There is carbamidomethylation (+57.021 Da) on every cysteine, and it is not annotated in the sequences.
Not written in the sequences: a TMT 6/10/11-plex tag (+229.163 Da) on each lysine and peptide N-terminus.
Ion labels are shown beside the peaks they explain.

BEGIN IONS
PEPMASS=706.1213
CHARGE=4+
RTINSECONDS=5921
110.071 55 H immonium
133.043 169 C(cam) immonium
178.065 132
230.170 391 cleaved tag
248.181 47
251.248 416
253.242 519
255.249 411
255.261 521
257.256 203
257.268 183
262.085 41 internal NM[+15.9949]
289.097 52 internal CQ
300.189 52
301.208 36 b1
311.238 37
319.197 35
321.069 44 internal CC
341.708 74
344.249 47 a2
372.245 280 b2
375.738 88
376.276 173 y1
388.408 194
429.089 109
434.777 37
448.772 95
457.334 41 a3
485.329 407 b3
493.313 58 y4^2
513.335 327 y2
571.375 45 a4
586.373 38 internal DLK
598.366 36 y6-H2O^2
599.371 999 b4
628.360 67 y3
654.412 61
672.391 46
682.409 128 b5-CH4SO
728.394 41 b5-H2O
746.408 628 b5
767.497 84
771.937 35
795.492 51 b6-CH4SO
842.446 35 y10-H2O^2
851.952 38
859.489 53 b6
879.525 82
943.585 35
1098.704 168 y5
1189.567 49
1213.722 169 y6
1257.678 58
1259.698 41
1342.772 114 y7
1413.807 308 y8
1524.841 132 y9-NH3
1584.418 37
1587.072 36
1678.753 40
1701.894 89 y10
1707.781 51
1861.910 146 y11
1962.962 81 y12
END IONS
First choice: AALNM[+15.9949]LTCCQAEDLKDHK, probability 99%
Modified residues: oxidation on M5 | Mass error: +0.7 ppm | Protein's organism: Cyprinodon variegatus

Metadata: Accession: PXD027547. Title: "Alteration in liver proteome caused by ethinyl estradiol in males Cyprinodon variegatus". Sampled organism(s): Cyprinodon variegatus. The sample: run type: fraction series; material: liver; sex: male; TMT mix: 5 ethinyl estradiol 100 ng/L pools and 5 solvent control (DMSO) pools; time: 7 days exposure. Enzyme: trypsin. Spectra were acquired on LTQ Orbitrap Elite.